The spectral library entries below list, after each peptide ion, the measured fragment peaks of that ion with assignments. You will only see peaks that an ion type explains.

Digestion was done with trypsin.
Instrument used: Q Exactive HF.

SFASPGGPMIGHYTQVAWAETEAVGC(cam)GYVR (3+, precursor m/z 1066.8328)
m_z:235.107 | int:999 | label:b2;
m_z:258.125 | int:178 | label:AW internal;
m_z:274.186 | int:102 | label:y2;
m_z:288.133 | int:54 | label:b3-18;
m_z:306.145 | int:511 | label:b3;
m_z:375.167 | int:87 | label:b4-18;
m_z:393.176 | int:111 | label:b4;
m_z:440.199 | int:60 | label:PGGPM internal;
m_z:494.273 | int:98 | label:y4;
m_z:553.277 | int:99 | label:PGGPMI internal;
m_z:654.300 | int:245 | label:y5;
m_z:711.326 | int:977 | label:y6;
m_z:810.391 | int:408 | label:y7;
m_z:881.428 | int:503 | label:y8;
m_z:1010.469 | int:313 | label:y9;
m_z:1111.508 | int:414 | label:y10;
m_z:1222.565 | int:63 | label:y11-18;
m_z:1240.562 | int:503 | label:y11;
m_z:1311.610 | int:424 | label:y12;
m_z:1497.667 | int:262 | label:y13;
m_z:1568.711 | int:193 | label:y14
Confidence: 0.99